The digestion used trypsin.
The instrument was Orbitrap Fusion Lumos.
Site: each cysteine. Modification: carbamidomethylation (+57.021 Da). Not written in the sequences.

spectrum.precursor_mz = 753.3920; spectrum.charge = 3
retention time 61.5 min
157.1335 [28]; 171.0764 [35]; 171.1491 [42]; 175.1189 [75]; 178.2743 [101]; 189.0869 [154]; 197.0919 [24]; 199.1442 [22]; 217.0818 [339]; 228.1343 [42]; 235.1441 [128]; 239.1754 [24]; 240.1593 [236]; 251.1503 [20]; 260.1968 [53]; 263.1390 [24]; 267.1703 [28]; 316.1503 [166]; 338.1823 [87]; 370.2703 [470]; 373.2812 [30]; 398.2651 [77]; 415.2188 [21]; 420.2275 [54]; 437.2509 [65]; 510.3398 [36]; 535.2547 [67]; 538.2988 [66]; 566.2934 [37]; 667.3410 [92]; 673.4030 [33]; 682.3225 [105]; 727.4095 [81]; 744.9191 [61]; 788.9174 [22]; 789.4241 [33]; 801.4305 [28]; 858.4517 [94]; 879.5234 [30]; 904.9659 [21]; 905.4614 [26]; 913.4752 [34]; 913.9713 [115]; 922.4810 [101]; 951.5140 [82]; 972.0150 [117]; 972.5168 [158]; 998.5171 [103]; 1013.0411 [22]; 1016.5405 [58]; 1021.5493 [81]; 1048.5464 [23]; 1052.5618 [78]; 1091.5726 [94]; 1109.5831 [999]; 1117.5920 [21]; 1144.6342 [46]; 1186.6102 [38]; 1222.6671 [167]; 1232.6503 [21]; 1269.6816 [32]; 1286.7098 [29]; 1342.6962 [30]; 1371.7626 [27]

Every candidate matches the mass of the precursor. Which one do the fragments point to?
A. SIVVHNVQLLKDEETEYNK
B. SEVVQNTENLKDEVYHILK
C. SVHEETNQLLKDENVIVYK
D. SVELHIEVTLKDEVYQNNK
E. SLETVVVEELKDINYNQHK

Choice B, SEVVQNTENLKDEVYHILK. b and y ions matched: 0 for A, 15 for B, 0 for C, 3 for D and 1 for E.

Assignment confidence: 99%
Fragment annotation:
260.1968,y2 +LK
373.2812,y3 +I
510.3398,y4 +H
673.4030,y5 +Y
1016.5405,y8 +DEV
1144.6342,y9 +K
1371.7626,y11 +NL
801.4305,y13 2+ +TE
858.4517,y14 2+ +N
922.4810,y15 2+ +Q
972.0150,y16 2+ +V
1021.5493,y17 2+ +V
217.0818,b2 +SE
316.1503,b3 +V
415.2188,b4 +V
913.4752,y15-H2O 2+
913.9713,y15-NH3 2+
1013.0411,y17-NH3 2+
189.0869,a2
972.5168,y16 2+ iso1